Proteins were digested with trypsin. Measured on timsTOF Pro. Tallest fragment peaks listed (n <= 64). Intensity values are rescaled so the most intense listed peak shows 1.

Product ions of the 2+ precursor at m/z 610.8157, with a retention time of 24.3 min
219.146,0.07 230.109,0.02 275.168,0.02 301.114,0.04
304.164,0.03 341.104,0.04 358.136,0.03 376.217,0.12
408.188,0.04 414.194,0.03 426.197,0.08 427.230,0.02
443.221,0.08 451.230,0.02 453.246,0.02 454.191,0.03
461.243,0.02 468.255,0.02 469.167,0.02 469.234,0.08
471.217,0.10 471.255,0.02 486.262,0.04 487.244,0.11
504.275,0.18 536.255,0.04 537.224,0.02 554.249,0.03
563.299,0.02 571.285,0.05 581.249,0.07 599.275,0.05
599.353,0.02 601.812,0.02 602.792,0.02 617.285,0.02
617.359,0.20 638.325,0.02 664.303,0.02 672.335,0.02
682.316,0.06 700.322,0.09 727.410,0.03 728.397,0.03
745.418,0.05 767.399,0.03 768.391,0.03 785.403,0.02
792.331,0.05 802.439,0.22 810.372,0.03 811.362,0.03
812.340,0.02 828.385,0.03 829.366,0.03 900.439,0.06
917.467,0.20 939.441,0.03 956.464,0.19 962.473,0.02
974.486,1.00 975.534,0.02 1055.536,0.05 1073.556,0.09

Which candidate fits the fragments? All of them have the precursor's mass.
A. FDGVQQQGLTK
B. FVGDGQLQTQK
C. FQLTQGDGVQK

B = FVGDGQLQTQK.

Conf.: near certain, 99%
Fragment assignments:
a2	219.146
y2	275.168
DGQ internal	301.114
b3	304.164
GDGQ internal	358.136
y3	376.217
DGQL internal	414.194
GQLQ internal	427.230
QLQT internal	471.255
y4-H2O	486.262
y4-NH3	487.244
y4	504.275
y5-H2O	599.353
prec-H2O++	601.812
y5	617.359
b7-NH3	700.322
y6-H2O	727.410
y6-NH3	728.397
y6	745.418
y7-NH3	785.403
y7	802.439
b8-NH3	828.385
y8-NH3	900.439
y8	917.467
y9-H2O	956.464
y9	974.486
y10-H2O	1055.536
y10	1073.556